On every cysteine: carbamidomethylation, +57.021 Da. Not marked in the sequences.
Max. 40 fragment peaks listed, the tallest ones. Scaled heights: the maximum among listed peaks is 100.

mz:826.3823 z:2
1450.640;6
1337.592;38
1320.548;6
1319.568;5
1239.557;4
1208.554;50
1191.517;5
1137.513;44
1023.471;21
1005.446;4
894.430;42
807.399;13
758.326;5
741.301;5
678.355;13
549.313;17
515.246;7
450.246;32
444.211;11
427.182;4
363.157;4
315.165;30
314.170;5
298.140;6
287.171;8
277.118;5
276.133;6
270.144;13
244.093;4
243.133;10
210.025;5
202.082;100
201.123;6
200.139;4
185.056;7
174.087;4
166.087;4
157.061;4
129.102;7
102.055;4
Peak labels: 166.087 = y1 | 450.246 = y3 | 549.313 = y4 | 678.355 = y5 | 807.399 = y6 | 894.430 = y7 | 1023.471 = y8 | 1137.513 = y9 | 1208.554 = y10 | 1337.592 = y11 | 202.082 = b2 | 315.165 = b3 | 444.211 = b4 | 515.246 = b5 | 758.326 = b7 | 276.133 = y2-H2O | 277.118 = y2-NH3 | 1191.517 = y10-NH3 | 185.056 = b2-NH3 | 298.140 = b3-NH3 | 427.182 = b4-NH3 | 741.301 = b7-NH3 | 174.087 = a2 | 287.171 = a3 | 243.133 = internal IE | 244.093 = internal NE | 314.170 = internal IEA | 102.055 = imm. E
Possible identities: {"SNIEANESEEVRQF": "very strong, 99%"}
Modifications: none
Calculated mass: 1650.7485 Da
Precursor error: +0.9 ppm
Matched intensity: 88%
Bonds covered: 11 of 13
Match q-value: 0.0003
Source protein: Calpain small subunit 1 (CAPNS1, P04632)
Neutral mass: 1650.750 Da

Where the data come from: The material is from Homo sapiens. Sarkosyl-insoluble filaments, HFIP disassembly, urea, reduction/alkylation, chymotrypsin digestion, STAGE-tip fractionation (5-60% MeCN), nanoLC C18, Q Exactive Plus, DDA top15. Recorded for this sample: material: prefrontal cortex, sarkosyl-insoluble filament extract; clinical group: FTLD-TDP type C; extract: sarkosyl-insoluble, chymotrypsin digest; fraction: 1. Digestion of the proteins employed chymotrypsin. Which instrument and fragmentation? Q Exactive Plus and HCD.